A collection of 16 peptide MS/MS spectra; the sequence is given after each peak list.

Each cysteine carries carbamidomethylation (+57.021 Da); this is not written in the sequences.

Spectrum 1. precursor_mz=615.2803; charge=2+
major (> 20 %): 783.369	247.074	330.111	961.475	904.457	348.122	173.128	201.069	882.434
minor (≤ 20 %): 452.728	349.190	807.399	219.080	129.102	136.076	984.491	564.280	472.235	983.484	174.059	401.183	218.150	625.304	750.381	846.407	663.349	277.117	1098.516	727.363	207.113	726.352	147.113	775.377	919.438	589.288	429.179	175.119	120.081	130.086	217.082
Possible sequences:
1) MDTVGTFEMAK | 0.99
From protein: GMP reductase 2 (GMPR2, Q9P2T1)
Stretches of unproven order: F7-E8
Peak annotations: 783.369 (y7), 247.074 (b2), 330.111 (b3-H2O), 348.122 (b3), 882.434 (y8), 349.190 (y3), 219.080 (a2), 129.102 (y1-H2O), 984.491 (y9 iso1), 983.484 (y9), 218.150 (y2), 625.304 (y5), 277.117 (int. FE), 1098.516 (y10), 726.352 (y6), 147.113 (y1), 429.179 (b4-H2O), 120.081 (immonium F), 130.086 (y1-NH3), 217.082 (int. DT)

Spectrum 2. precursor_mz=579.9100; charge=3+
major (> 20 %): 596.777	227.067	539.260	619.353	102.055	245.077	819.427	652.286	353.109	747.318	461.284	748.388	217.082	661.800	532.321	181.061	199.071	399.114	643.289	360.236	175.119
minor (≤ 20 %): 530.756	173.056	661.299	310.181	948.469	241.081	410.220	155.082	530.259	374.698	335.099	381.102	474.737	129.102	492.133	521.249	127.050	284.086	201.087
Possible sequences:
1) EDGDEDEEAESATGKR | 0.99
From protein: Prothymosin alpha (PTMA, P06454)
Stretches of unproven order: E1-D2, G3-D4, G14-K15
Peak annotations: 596.777 (y11++), 227.067 (b2-H2O), 539.260 (y10++), 619.353 (y6), 102.055 (a1), 245.077 (b2), 819.427 (y8), 652.286 (y12-H2O++), 747.318 (y14++), 461.284 (y4), 748.388 (y7), 217.082 (a2), 532.321 (y5), 399.114 (b4-H2O), 360.236 (y3), 175.119 (y1), 530.756 (y10-NH3++), 173.056 (int. DG), 661.299 (y12++), 310.181 (y6++), 948.469 (y9), 410.220 (y8++), 530.259 (y10-H2O++), 374.698 (y7++), 474.737 (y9++), 284.086 (b3-H2O), 201.087 (int. EA)

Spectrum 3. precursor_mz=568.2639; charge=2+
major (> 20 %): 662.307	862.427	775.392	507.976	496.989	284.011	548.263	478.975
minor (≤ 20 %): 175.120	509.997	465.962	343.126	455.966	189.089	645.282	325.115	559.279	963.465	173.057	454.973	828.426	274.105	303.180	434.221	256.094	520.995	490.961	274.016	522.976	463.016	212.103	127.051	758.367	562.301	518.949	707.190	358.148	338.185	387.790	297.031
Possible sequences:
1) GDTSLNNMQR | 0.99
From protein: Importin-5 (IPO5, O00410)
Stretches of unproven order: G1-D2
Peak annotations: 662.307 (y5), 862.427 (y7), 775.392 (y6), 548.263 (y4), 175.120 (y1), 343.126 (b4-H2O), 189.089 (int. TS), 645.282 (y5-NH3), 963.465 (y8), 173.057 (b2), 274.105 (b3), 303.180 (y2), 434.221 (y3), 256.094 (b3-H2O), 758.367 (y6-NH3)

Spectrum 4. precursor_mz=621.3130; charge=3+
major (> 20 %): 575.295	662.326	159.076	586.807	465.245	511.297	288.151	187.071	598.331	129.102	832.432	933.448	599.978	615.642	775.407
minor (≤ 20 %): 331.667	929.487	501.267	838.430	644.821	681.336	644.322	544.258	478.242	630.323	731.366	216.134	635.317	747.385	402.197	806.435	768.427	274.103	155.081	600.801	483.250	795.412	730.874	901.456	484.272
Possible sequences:
1) DASKVKCSGPGLSPGM[+15.9949]VR | 0.99
From protein: Filamin-A (FLNA, P21333)
Stretches of unproven order: D1-A2, K6-G9, G15-R18
Peak annotations: 575.295 (y5), 662.326 (y6), 159.076 (a2), 465.245 (y9++), 511.297 (y5-CH4SO), 288.151 (y5++), 187.071 (b2), 598.331 (y6-CH4SO), 832.432 (y8), 933.448 (b9), 599.978 (precursor-CH4SO+++), 615.642 (precursor-NH3+++), 775.407 (y7), 331.667 (y6++), 929.487 (y9), 501.267 (b5), 838.430 (y16++), 644.821 (b13++ iso1), 681.336 (y13++), 644.322 (b13++), 544.258 (b11++), 478.242 (y4), 216.134 (int. SK), 635.317 (b13-H2O++), 402.197 (b4), 806.435 (y16-CH4SO++), 274.103 (b3), 155.081 (int. GP), 600.801 (b12++), 483.250 (b5-H2O), 730.874 (y14++)

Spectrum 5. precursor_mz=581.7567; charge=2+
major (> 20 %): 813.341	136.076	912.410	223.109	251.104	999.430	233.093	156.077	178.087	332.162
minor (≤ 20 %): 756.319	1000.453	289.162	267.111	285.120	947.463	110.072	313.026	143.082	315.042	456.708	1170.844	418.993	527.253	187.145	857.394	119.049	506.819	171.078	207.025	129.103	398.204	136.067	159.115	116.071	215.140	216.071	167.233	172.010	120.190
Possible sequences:
1) YSVGNDELEH | 0.99
From protein: Sterile alpha motif domain-containing protein 15 (SAMD15, Q9P1V8)
Stretches of unproven order: Y1-S2, N5-D6
Peak annotations: 813.341 (y7), 136.076 (immonium Y), 912.410 (y8), 223.109 (a2), 251.104 (b2), 233.093 (b2-H2O), 156.077 (y1), 332.162 (b3-H2O), 756.319 (y6), 267.111 (y2-H2O), 285.120 (y2), 110.072 (immonium H), 456.708 (y8++), 527.253 (y4), 398.204 (y3)

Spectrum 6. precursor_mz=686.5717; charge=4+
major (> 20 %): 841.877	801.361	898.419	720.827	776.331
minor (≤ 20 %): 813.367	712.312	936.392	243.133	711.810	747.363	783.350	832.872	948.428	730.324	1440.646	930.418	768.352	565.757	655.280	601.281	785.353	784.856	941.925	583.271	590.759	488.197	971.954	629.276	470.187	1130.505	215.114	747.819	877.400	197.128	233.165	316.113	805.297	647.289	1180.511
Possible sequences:
1) TAADELEAFLGGGAPGGRHPGGGDYEEL | 0.90
From protein: Rab-like protein 6 (RABL6, Q3YEC7)
Stretches of unproven order: T1-E5, G13-A14, P15-H19, P20-L28
Peak annotations: 841.877 (y18++), 801.361 (b8), 898.419 (y19++), 720.827 (y14++), 813.367 (y17++), 712.312 (b7-H2O), 936.392 (y9), 243.133 (y2-H2O), 783.350 (b8-H2O), 832.872 (y18-H2O++), 948.428 (b9), 730.324 (b7), 1440.646 (y14), 930.418 (b9-H2O), 601.281 (b6), 785.353 (y16++ iso1), 784.856 (y16++), 583.271 (b6-H2O), 488.197 (b5), 971.954 (y20++), 470.187 (b5-H2O), 316.113 (int. ADE)

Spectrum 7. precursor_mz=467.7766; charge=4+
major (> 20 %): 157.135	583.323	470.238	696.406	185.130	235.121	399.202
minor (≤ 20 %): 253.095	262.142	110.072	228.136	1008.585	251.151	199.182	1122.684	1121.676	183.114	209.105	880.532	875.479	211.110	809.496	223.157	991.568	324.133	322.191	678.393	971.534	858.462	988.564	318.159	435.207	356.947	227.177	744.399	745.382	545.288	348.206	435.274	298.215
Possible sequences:
1) ALLNTPHIQALLLAHDK | 0.99
From protein: Protein PALS1 (PALS1, Q8N3R9)
Stretches of unproven order: A1-L2, N4-T5, P6-H7, D16-K17
Peak annotations: 157.135 (a2), 583.323 (y5), 470.238 (y4), 696.406 (y6), 185.130 (b2), 235.121 (int. PH), 399.202 (y3), 253.095 (int. HD), 262.142 (y2), 110.072 (immonium H), 228.136 (int. LN), 1008.585 (y9), 251.151 (int. HI), 199.182 (int. LL-CO), 1122.684 (y10 iso1), 1121.676 (y10), 209.105 (int. AH), 880.532 (y8), 809.496 (y7), 223.157 (int. HI-CO), 991.568 (y9-NH3), 324.133 (int. AHD), 322.191 (int. LAH), 678.393 (y12++), 971.534 (b9-NH3), 988.564 (b9), 227.177 (int. LL), 348.206 (int. PHI), 435.274 (int. LLAH), 298.215 (b3)

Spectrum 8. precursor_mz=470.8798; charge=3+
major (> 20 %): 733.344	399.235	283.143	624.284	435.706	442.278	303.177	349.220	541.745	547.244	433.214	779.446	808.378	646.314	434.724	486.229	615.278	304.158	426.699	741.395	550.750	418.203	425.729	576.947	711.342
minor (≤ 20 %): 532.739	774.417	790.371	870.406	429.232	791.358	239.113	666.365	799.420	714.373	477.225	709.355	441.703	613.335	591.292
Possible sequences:
1) YFETHSVEDAGR | 0.99
From protein: Tetratricopeptide repeat protein 5 (TTC5, Q8N0Z6)
Stretches of unproven order: A10-R12
Peak annotations: 733.344 (y7), 283.143 (a2), 624.284 (y11++), 435.706 (y8++), 303.177 (y3), 541.745 (y10-H2O++), 547.244 (y5), 646.314 (y6), 486.229 (y9++), 615.278 (y11-H2O++), 426.699 (y8-H2O++), 550.750 (y10++), 418.203 (y4), 870.406 (y8), 239.113 (int. TH), 477.225 (y9-H2O++)

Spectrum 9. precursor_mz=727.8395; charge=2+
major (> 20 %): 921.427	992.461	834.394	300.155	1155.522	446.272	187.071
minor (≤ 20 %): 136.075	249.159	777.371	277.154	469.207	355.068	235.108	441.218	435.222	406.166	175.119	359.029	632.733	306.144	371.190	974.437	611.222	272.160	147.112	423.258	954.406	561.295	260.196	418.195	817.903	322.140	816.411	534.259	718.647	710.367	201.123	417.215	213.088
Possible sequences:
1) GELYASGSEDGTLR | 0.99
From protein: Serine-threonine kinase receptor-associated protein (STRAP, Q9Y3F4)
Stretches of unproven order: G1-E2, S8-E9, G11-L13
Peak annotations: 921.427 (y9), 992.461 (y10), 834.394 (y8), 300.155 (b3), 1155.522 (y11), 446.272 (y4), 187.071 (b2), 136.075 (immonium Y), 249.159 (int. LY-CO), 777.371 (y7), 277.154 (int. LY), 235.108 (int. YA), 435.222 (int. LYAS), 175.119 (y1), 272.160 (a3), 561.295 (y5), 322.140 (int. YAS), 534.259 (b5)

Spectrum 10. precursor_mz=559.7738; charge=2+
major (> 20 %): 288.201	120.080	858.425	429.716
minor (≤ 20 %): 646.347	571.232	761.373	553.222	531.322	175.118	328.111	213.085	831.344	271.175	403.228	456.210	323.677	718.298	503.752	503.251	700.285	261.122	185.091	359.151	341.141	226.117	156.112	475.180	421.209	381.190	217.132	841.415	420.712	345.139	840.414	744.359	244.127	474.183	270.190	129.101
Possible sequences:
1) [+42.0106]-AFPDDKDLR | 0.99
From protein: Kinesin-like protein KIF25 (KIF25, Q9UIL4)
Stretches of unproven order: none
Peak annotations: 288.201 (y2), 120.080 (immonium F), 858.425 (y7), 429.716 (y7++), 646.347 (y5), 571.232 (int. PDDKD), 761.373 (y6), 531.322 (y4), 175.118 (y1), 328.111 (int. PDD), 213.085 (int. PD), 831.344 (b7), 271.175 (y2-NH3), 403.228 (y3), 323.677 (y5++), 503.752 (y8++ iso1), 503.251 (y8++), 261.122 (b2), 185.091 (int. PD-CO), 359.151 (int. DDK), 475.180 (int. FPDD), 381.190 (y6++), 841.415 (y7-H2O iso1), 420.712 (y7-H2O++), 840.414 (y7-H2O), 244.127 (int. DK), 474.183 (int. DDKD), 270.190 (y2-H2O)

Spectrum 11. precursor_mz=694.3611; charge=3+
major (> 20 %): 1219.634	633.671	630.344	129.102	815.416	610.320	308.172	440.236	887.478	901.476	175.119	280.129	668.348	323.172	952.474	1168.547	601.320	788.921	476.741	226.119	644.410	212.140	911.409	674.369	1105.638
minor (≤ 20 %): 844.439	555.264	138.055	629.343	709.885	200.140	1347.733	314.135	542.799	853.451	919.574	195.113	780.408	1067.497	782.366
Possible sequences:
1) [-17.0265]-QAPPQSAAKPGLHFIDQHR | 0.99
From protein: Apoptosis-associated speck-like protein containing a CARD (PYCARD, Q9ULZ3)
Stretches of unproven order: Q1-A2, P4-Q5, S6-A7, P10-L12, Q17-H18
Peak annotations: 1219.634 (y10), 633.671 (y17+++), 815.416 (y6), 610.320 (y10++), 440.236 (y3), 901.476 (y16++), 175.119 (y1), 280.129 (b3), 668.348 (y5), 323.172 (int. PPQ), 952.474 (y7), 601.320 (y10-H2O++), 788.921 (y14++), 476.741 (y7++), 226.119 (int. PQ), 674.369 (y11++), 844.439 (b9-H2O), 555.264 (y4), 709.885 (y12++), 200.140 (int. AK), 1347.733 (y11), 195.113 (int. PP), 780.408 (y14-NH3++)
Probable co-eluting peptide: LGHPDTLNQGEFKELVRK [z=3] - 308.172 (b3), 644.410 (y5), 919.574 (y7), 1105.638 (y9)

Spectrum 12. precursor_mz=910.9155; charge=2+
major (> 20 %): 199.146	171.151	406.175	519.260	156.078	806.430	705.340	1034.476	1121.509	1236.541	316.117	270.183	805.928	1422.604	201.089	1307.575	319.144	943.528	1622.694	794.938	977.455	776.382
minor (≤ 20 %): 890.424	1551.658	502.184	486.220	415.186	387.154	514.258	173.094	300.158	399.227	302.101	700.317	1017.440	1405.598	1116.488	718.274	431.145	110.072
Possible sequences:
1) VVAEDADSGSNAWLSYH | 0.99
From protein: Protocadherin alpha-C1 (PCDHAC1, Q9H158)
Stretches of unproven order: none
Peak annotations: 199.146 (b2), 171.151 (a2), 406.175 (y3), 519.260 (y4), 156.078 (y1), 705.340 (y5), 1034.476 (y9), 1121.509 (y10), 1236.541 (y11), 316.117 (int. AED), 270.183 (b3), 1422.604 (y13), 201.089 (int. AE), 1307.575 (y12), 319.144 (y2), 1622.694 (y15), 977.455 (y8), 776.382 (y6), 890.424 (y7), 1551.658 (y14), 415.186 (int. VAED), 387.154 (int. AEDA), 514.258 (b5), 173.094 (int. AE-CO), 300.158 (int. VAE), 399.227 (b4), 302.101 (int. DAD), 700.317 (b7), 1116.488 (b12), 431.145 (int. EDAD), 110.072 (immonium H)

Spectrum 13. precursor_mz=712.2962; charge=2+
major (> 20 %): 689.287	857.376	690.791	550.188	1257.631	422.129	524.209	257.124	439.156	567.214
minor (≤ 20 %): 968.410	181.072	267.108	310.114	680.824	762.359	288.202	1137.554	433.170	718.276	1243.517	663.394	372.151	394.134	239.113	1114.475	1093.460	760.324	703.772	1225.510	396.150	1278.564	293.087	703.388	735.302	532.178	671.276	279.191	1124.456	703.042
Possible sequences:
1) [+43.0058]-HEEQPAPGYDTH | 0.99
From protein: Tight junction protein 1 (TJP1, Q07157)
Stretches of unproven order: P7-Y9, T11-H12
Peak annotations: 689.287 (y6), 857.376 (y8), 550.188 (b4-NH3), 257.124 (y2), 439.156 (b3), 567.214 (b4), 968.410 (y9-NH3), 181.072 (b1), 310.114 (b2), 433.170 (int. PGYD), 718.276 (b6-NH3), 1243.517 (y11), 372.151 (y3), 239.113 (y2-H2O), 1114.475 (y10), 760.324 (y7), 1225.510 (y11-H2O), 735.302 (b6), 671.276 (y6-H2O)

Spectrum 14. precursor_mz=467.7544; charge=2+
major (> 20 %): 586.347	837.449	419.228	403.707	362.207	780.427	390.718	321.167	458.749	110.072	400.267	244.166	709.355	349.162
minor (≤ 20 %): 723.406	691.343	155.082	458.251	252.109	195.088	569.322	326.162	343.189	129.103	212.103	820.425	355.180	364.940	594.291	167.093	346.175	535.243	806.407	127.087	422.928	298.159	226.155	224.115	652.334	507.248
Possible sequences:
1) PGGHWRPK | 0.99
From protein: Beta-1,4-galactosyltransferase 6 (B4GALT6, Q9UBX8)
Stretches of unproven order: P7-K8
Peak annotations: 586.347 (y4), 837.449 (y7), 419.228 (y7++), 362.207 (y5++), 780.427 (y6), 390.718 (y6++), 321.167 (a4), 458.749 (precursor-H2O++), 110.072 (immonium H), 400.267 (y3), 244.166 (y2), 349.162 (b4), 723.406 (y5), 691.343 (b6), 155.082 (b2), 252.109 (int. GGH), 195.088 (int. GH), 569.322 (y4-NH3), 343.189 (int. WR), 129.103 (y1-H2O), 212.103 (b3), 820.425 (y7-NH3), 167.093 (int. GH-CO), 346.175 (b6++), 535.243 (b5), 127.087 (a2), 226.155 (y2-H2O), 507.248 (a5)

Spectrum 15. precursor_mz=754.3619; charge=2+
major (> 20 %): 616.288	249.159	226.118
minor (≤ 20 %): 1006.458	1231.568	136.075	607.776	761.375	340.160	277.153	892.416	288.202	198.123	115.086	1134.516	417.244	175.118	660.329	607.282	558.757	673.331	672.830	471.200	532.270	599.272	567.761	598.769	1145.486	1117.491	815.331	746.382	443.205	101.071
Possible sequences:
1) YLPQNMTQDELR | 0.99
From protein: ELAV-like protein 1 (ELAVL1, Q15717)
Stretches of unproven order: none
Peak annotations: 616.288 (y10++), 249.159 (a2), 226.118 (int. PQ), 1006.458 (y8), 1231.568 (y10), 136.075 (immonium Y), 607.776 (y10-NH3++), 761.375 (y6), 340.160 (int. PQN), 277.153 (b2), 892.416 (y7), 288.202 (y2), 198.123 (int. PQ-CO), 1134.516 (y9), 417.244 (y3), 175.118 (y1), 660.329 (y5), 607.282 (y10-H2O++), 558.757 (y9-H2O++), 673.331 (y11++ iso1), 672.830 (y11++), 471.200 (int. PQNM), 532.270 (y4), 567.761 (y9++), 1117.491 (y9-NH3), 101.071 (immonium Q)

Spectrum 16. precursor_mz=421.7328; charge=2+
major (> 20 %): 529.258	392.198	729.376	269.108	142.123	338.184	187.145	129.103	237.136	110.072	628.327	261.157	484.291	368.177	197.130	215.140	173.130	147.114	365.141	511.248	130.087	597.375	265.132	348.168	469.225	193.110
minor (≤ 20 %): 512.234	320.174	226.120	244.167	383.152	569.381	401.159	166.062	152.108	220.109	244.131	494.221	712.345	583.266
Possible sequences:
1) ITVHMNK | 0.99
From protein: Protein PALS1 (PALS1, Q8N3R9)
Stretches of unproven order: none
Peak annotations: 529.258 (y4), 392.198 (y3), 729.376 (y6), 269.108 (int. HM), 338.184 (int. TVH), 187.145 (a2), 129.103 (y1-H2O), 237.136 (int. VH), 110.072 (immonium H), 628.327 (y5), 261.157 (y2), 368.177 (int. VHM), 197.130 (b2-H2O), 215.140 (b2), 147.114 (y1), 511.248 (y4-H2O), 130.087 (y1-NH3), 265.132 (y4++), 469.225 (int. TVHM), 512.234 (y4-NH3), 320.174 (int. TVH-H2O), 383.152 (int. HMN), 244.131 (y2-NH3), 712.345 (y6-NH3)

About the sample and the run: organism=Homo sapiens. The technique used to fragment the peptides was HCD.